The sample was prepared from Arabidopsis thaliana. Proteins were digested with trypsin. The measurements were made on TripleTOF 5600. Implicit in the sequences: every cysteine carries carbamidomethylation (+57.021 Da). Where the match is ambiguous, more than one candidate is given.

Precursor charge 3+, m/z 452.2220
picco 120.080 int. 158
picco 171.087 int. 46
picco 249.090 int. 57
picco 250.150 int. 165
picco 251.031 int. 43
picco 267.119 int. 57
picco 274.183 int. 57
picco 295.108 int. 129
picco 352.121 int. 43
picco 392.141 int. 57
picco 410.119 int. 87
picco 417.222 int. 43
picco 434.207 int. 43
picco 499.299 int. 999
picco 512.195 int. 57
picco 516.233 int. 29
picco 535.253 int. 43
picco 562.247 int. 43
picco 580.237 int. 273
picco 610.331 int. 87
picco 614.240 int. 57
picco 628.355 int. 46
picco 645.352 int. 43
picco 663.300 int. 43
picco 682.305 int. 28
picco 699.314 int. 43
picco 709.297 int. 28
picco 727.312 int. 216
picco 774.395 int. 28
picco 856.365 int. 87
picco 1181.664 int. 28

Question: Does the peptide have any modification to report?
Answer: Yes, as follows: oxidation on M1.

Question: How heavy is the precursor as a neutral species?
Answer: The expression (m/z − 1.00728) × 3 evaluates to 1353.644 Da.

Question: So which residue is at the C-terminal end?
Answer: That is arginine (R).

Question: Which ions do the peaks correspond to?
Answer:
| m/z | ion |
|---|---|
| 274.183 | y(2) |
| 499.299 | y(4) |
| 250.150 | y(4)^2 |
| 295.108 | b(2) |
| 580.237 | b(5) |
| 727.312 | b(6) |
| 856.365 | b(7) |
| 610.331 | y(5)-H2O |
| 709.297 | b(6)-H2O |
| 267.119 | a(2) |
| 699.314 | a(6) |
| 120.080 | F immonium |

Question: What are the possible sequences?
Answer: M(+15.99)FDLGFEPQVR
Estimated confidence: 98%

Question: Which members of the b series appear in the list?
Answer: b2, b5, b6 and b7.